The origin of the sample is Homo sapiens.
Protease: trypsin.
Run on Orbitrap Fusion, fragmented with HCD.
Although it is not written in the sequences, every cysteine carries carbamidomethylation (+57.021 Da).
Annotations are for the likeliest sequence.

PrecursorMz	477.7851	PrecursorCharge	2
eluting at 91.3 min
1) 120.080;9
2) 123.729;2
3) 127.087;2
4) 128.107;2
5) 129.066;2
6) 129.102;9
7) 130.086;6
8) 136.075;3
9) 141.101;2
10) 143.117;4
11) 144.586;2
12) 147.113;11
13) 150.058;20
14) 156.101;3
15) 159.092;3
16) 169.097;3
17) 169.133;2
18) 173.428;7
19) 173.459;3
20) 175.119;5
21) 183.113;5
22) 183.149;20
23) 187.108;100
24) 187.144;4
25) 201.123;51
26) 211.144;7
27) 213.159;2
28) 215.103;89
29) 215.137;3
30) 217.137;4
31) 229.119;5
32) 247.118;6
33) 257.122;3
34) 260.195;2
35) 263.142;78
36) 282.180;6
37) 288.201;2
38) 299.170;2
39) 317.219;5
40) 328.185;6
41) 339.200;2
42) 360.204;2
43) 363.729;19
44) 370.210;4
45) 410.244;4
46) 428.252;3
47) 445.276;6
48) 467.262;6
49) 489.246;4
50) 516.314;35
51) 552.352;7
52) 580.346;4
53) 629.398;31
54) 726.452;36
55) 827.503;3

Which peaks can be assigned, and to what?
a(2)	201.123
y(7)	726.452
y(5)	516.314
y(6)	629.398
y(7)++	363.729
y(1)	147.113
y(1)-H2O	129.102
internal-PLA	282.180
y(1)-NH3	130.086
y(4)	445.276
internal-PLAQG	467.262
y(3)	317.219
b(2)	229.119
internal-PLAQGI	580.346
internal-LAQG	370.210
y(4)-NH3	428.252
internal-AQG	257.122
internal-QGI	299.170
y(2)	260.195

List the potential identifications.
- DLPLAQGIK (confident)

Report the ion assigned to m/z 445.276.
The identity of the m/z 445.276 peak is y(4): the last 4 residues (QGIK), charge 1+.